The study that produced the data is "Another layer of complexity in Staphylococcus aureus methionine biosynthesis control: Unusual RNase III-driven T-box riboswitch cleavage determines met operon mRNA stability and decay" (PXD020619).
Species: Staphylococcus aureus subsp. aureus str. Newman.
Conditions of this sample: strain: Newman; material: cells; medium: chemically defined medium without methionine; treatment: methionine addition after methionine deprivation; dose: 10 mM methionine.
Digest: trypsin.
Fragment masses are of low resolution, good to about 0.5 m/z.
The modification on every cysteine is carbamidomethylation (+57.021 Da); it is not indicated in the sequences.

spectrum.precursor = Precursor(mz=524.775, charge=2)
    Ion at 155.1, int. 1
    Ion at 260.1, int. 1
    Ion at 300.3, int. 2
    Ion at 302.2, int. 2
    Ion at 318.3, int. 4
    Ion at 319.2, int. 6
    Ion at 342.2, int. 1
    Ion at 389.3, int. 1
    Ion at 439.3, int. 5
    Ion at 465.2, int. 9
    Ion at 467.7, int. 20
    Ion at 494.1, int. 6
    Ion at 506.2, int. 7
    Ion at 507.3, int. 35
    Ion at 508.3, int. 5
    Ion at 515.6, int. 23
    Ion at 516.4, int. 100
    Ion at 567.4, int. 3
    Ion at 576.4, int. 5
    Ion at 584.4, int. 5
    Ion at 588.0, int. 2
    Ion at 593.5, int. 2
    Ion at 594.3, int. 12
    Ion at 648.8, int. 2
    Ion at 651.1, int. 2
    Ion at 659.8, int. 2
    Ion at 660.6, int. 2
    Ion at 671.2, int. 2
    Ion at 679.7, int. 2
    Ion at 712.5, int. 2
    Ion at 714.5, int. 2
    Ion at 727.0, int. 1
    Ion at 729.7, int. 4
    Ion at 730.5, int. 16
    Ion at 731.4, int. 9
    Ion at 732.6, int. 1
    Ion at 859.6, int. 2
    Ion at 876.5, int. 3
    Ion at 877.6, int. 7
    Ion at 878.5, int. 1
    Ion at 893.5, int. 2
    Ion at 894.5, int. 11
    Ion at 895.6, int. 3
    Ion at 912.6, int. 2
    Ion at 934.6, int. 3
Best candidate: NGFK(+8.01)EFYK(+8.01)
Assignment confidence: very high, 99%
Mods: a heavy SILAC label on K4 and a heavy SILAC label on K8
Formula: C38[13C]12H69N7[15N]4O13
Calculated mass: 1047.5360 Da
Bond coverage: 7 of 7
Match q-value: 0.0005
Assigned peaks:
  302.2 b3-17
  318.3 y2
  319.2 b3
  465.2 y3
  467.7 y7^2
  515.6 precursor-18^2
  567.4 b5-17
  576.4 y4-18
  584.4 b5
  594.3 y4
  712.5 y5-18
  730.5 y5
  876.5 b7-18
  877.6 y6
  878.5 y6 M+1
  894.5 b7
  895.6 b7 M+1
  934.6 y7